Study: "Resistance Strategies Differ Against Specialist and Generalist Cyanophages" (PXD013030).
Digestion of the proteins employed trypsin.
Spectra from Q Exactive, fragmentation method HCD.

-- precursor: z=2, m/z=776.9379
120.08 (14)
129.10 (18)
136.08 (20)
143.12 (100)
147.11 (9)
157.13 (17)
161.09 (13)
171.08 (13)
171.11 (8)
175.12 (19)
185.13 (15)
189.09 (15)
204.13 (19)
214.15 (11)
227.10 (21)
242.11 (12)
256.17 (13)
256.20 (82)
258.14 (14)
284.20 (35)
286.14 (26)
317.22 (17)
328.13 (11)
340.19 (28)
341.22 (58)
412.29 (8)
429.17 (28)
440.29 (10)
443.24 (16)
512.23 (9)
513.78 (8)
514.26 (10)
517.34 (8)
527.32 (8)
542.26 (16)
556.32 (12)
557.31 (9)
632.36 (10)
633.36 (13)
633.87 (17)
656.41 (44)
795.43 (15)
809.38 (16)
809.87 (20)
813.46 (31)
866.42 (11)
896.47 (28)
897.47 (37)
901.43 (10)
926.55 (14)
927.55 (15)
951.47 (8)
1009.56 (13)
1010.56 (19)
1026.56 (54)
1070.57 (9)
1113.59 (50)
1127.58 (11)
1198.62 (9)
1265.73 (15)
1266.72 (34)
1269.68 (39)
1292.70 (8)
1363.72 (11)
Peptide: [Carbamidomethyl]-LLGVSPSADPASILR (0.80) / other (0.20)
Precursor neutral mass: 1551.861 Da
Peaks accounted for:
143.12 a1
171.11 b1
175.12 y1
256.20 a2
284.20 b2
341.22 b3
412.29 a4
440.29 b4
513.78 y10^2
527.32 b5
656.41 y6
897.47 b9
1026.56 y10
1113.59 y11
1269.68 y13